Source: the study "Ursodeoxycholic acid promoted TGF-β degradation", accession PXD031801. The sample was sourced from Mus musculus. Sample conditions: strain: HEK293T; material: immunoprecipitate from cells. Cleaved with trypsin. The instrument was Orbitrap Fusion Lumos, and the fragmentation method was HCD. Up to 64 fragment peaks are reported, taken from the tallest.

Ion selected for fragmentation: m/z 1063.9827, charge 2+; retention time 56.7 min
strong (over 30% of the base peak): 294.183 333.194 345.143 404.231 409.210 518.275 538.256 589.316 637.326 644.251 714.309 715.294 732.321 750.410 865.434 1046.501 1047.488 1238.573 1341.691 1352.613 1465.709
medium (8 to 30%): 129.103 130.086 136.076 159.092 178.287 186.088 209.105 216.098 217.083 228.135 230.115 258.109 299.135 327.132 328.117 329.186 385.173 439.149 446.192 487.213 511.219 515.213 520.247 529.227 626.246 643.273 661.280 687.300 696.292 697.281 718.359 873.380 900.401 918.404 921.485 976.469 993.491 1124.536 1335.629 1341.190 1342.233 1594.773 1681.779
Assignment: TSQESELNNMQDLVEDFK
Match probability: 99%
Elemental formula: C88H139N23O36S; Monoisotopic mass: 2125.9474 Da; Mass error: +1.6 ppm; Protein's organism: Mus musculus; Precursor neutral mass: 2125.951 Da
Fragment matches: y1-18 = 129.103, y1-17 = 130.086, y2 = 294.183, b3-18 = 299.135, int. SQE-18 = 327.132, int. SQE = 345.143, y3 = 409.210, b4 = 446.192, b5-18 = 515.213, y4-18 = 520.247, y4 = 538.256, y5 = 637.326, b6-18 = 644.251, y6 = 750.410, y7 = 865.434, y8-17 = 976.469, y8 = 993.491, y9 = 1124.536, y10 = 1238.573, y11 = 1352.613, y12 = 1465.709, y13 = 1594.773, y14 = 1681.779